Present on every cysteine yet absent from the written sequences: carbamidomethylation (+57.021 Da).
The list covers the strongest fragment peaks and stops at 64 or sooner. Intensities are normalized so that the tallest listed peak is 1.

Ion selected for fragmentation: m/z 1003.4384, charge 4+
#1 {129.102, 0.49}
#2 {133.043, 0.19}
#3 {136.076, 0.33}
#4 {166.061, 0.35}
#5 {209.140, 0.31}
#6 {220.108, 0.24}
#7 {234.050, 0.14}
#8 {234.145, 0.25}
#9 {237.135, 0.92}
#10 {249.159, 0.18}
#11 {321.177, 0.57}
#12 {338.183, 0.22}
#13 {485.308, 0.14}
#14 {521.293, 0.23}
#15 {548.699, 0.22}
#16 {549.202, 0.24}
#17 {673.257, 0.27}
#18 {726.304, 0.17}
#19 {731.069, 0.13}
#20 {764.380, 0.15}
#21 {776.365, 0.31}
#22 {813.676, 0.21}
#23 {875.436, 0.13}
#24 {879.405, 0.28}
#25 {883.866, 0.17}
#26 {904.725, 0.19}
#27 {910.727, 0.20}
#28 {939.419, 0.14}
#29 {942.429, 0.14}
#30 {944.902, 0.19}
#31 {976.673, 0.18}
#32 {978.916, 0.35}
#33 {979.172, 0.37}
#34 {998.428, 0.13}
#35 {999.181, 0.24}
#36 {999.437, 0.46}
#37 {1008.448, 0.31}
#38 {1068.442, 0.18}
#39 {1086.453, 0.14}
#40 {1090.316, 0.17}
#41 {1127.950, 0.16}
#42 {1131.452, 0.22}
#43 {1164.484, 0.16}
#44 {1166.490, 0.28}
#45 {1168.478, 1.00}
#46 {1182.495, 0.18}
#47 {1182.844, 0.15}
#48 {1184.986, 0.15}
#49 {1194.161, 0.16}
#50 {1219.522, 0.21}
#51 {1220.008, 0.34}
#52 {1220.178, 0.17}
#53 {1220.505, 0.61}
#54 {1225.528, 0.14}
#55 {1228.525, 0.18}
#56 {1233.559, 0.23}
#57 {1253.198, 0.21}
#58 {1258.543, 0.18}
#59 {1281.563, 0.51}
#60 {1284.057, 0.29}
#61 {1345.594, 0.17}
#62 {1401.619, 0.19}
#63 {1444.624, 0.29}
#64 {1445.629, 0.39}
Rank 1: VHTECCHGDLLECADDRADLAKYICEN(+0.98)QDSISSK, probable
Mods: deamidation on N27
Calculated mass: 4009.7187 Da
Precursor mass error: +1.5 ppm
Explained intensity: 58%
Backbone bonds with an ion: 16 of 33
From protein: Albumin (ALB, P02768)
Species: Homo sapiens
Peaks accounted for: 234.145: y2, 321.177: y3, 521.293: y5, 764.380: y7, 879.405: y8, 1008.448: y9, 1168.478: y10, 1281.563: y11, 1444.624: y12, 1401.619: y24 2+, 237.135: b2, 338.183: b3, 548.699: b9 2+, 726.304: b12 2+, 1127.950: b19 2+, 1220.008: b21 2+, 813.676: b21 3+, 1284.057: b22 2+, 910.727: b23 3+, 129.102: y1-H2O, 209.140: a2, 999.181: precursor-NH3 4+, 133.043: imm C(cam), 136.076: imm Y, 549.202: b9 2+ isotope, 999.437: precursor-NH3 4+ isotope, 1220.505: b21 2+ isotope, 1445.629: y12 isotope

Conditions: The material is from Homo sapiens. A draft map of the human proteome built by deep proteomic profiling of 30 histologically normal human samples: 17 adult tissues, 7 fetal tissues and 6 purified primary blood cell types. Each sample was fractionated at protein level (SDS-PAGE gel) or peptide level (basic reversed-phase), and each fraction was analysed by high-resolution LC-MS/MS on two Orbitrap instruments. Conditions of this sample: clinical group: histologically normal; time: fetal; material: gut; extract: basic reversed-phase peptide fractionation; method: basic reversed-phase fractionation, LTQ Orbitrap Elite; fraction: 01. Digestion enzyme: trypsin. Fragmented using HCD.